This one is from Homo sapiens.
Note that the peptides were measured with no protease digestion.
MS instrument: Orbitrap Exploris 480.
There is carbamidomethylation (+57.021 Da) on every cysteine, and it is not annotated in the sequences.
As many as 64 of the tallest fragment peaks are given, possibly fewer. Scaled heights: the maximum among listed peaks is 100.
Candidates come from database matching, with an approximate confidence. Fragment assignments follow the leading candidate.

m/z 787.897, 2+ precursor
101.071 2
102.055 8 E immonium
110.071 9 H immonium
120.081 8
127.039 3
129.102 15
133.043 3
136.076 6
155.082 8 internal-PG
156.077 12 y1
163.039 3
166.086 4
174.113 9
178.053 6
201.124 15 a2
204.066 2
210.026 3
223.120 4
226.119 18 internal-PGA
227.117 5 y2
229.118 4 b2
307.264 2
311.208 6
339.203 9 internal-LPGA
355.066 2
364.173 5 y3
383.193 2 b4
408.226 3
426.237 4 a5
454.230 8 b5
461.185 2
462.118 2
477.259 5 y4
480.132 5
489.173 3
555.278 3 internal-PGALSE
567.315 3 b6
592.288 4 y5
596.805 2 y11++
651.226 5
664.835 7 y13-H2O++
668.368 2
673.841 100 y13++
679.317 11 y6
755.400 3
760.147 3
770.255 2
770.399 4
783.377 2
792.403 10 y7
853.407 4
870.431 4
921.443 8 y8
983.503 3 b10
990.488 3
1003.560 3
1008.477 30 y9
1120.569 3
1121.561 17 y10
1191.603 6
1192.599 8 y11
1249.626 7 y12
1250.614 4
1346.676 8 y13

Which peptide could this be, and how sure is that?
DLPGALSELSDLHAH 99%

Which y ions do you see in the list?
y1, y2, y3, y4, y5, y6, y7, y8, y9, y10, y11, y12 and y13.

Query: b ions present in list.
b2, b4, b5, b6 and b10.